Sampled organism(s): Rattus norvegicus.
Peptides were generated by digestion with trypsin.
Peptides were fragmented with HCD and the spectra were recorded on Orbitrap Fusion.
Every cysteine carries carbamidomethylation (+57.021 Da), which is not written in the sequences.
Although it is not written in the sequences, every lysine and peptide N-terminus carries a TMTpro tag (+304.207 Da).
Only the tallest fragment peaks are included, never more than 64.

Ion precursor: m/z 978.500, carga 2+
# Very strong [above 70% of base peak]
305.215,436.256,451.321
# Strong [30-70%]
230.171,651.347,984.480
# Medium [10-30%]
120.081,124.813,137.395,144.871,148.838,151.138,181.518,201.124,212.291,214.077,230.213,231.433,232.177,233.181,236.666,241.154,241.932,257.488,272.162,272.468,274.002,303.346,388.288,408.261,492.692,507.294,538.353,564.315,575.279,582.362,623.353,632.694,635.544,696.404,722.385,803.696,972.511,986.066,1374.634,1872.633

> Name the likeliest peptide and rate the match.
MAGSAFDFENMK, confident

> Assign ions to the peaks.
120.081 immonium F, 305.215 tag ion, 408.261 a(1), 436.256 b(1), 451.321 y(1), 507.294 b(2), 564.315 b(3), 582.362 y(2), 623.353 a(4), 651.347 b(4), 696.404 y(3), 722.385 b(5), 972.511 y(5), 984.480 b(7), 1374.634 b(10)

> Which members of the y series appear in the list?
y1, y2, y3 and y5.

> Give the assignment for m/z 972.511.
m/z 972.511: y(5), the last 5 residues (FENMK), charge 1+.

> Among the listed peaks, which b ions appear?
b1, b2, b3, b4, b5, b7 and b10.